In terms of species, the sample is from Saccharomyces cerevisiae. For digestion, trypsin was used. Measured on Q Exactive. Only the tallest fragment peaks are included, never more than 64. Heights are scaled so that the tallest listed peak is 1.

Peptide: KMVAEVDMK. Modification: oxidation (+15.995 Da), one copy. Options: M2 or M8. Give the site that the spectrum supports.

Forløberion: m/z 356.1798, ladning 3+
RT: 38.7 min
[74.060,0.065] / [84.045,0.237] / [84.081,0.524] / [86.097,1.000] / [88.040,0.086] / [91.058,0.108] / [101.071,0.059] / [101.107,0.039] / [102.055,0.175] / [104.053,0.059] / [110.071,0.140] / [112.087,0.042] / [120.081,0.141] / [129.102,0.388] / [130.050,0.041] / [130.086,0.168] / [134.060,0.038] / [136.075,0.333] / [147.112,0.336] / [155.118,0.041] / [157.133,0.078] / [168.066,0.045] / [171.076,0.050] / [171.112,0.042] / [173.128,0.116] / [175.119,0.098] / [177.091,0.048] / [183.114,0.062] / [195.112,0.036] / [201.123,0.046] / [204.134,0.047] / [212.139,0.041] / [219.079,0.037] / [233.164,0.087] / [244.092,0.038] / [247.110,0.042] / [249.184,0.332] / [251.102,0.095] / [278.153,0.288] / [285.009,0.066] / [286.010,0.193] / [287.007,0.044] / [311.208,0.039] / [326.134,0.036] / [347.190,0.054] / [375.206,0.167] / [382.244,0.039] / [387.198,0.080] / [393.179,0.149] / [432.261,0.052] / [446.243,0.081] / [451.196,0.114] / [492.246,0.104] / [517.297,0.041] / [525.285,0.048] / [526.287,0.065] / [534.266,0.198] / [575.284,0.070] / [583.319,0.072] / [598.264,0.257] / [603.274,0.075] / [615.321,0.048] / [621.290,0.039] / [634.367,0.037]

The site of modification is M2; the peptide is KM[+15.9949]VAEVDMK. Checked against y2 at 278.153, b3 at 375.206 and y3 at 393.179: M2 fits, no fit for M8.

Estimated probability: 99%
Explained peaks: 147.11 y1; 74.06 y1^2; 278.15 y2; 393.18 y3; 492.25 y4; 621.29 y5; 375.21 b3; 446.24 b4; 575.28 b5; 129.10 y1-H2O; 130.09 y1-NH3; 603.27 y5-H2O; 387.20 y7-H2O^2; 212.14 b2-CH4SO; 311.21 b3-CH4SO; 382.24 b4-CH4SO; 101.11 a1; 84.05 immonium E-H2O; 84.08 immonium K-NH3; 88.04 immonium D; 102.06 immonium E; 104.05 immonium M